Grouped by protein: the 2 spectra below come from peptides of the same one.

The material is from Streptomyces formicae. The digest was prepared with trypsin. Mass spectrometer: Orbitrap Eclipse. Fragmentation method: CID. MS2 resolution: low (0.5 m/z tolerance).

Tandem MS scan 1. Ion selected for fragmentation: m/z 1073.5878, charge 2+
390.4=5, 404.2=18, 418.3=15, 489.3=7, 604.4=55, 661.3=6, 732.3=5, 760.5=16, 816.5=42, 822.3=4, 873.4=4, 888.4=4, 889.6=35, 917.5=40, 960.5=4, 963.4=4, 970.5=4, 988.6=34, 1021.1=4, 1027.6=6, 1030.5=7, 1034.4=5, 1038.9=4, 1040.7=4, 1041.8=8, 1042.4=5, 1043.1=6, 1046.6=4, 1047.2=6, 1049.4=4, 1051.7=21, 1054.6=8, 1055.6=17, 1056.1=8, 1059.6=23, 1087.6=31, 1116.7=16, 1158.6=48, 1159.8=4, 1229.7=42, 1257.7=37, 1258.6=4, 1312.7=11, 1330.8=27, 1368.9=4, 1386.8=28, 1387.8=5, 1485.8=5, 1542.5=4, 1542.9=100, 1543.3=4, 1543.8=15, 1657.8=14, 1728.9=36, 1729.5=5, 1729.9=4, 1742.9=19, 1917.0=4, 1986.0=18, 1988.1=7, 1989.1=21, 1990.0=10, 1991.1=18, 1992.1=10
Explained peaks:
y(4)	404.2
y(8)	816.5
y(9)	917.5
y(10)	1030.5
y(11)	1087.6
y(12)	1158.6
y(13)	1257.7
y(14)	1386.8
y(15)	1485.8
y(16)	1542.9
y(17)	1657.8
y(18)	1728.9
b(1)	418.3
b(2)	489.3
b(3)	604.4
b(4)	661.3
b(5)	760.5
b(6)	889.6
b(7)	988.6
b(8)	1059.6
b(9)	1116.7
b(10)	1229.7
b(11)	1330.8
b(15)	1742.9
y(14)-H2O	1368.9
b(7)-H2O	970.5
b(11)-H2O	1312.7
a(1)	390.4
a(7)	960.5
y(13) iso1	1258.6
y(14) iso1	1387.8
Potential peptides:
  [TMTpro]-IADGVEVAGITPSLDAASR (confidence 99%)

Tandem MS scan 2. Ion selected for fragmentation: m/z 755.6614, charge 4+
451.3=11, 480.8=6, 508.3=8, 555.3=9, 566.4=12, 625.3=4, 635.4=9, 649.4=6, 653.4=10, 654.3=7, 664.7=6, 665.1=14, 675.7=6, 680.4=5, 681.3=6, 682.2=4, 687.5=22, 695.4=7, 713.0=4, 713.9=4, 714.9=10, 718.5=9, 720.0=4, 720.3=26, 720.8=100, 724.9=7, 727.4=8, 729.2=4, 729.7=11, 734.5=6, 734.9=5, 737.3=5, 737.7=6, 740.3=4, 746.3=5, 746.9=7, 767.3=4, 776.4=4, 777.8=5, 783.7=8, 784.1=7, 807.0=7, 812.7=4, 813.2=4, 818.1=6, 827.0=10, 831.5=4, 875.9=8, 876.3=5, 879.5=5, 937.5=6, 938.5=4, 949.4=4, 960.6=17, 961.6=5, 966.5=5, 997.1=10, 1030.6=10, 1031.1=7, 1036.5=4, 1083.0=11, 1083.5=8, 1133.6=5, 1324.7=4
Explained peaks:
y(1)	451.3
y(2)	566.4
y(3)	653.4
y(13)++	875.9
y(16)++	1030.6
y(16)+++	687.5
b(5)	718.5
b(6)	831.5
b(7)	960.6
b(18)++	1083.0
y(11)-H2O++	720.8
y(3)-H2O or b(10)++	635.4
b(7) iso1	961.6
Potential peptides:
  [TMTpro]-VADGALEPLVYEQAHGPLTTSDK[TMTpro] (confidence 99%)

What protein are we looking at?
site-specific DNA-methyltransferase (adenine-specific) (KY5_6035, A0A291QHY2).

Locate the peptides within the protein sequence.
VADGALEPLVYEQAHGPLTTSDK (610-632), IADGVEVAGITPSLDAASR (1045-1063).

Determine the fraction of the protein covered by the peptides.
3% (42 of 1407 residues).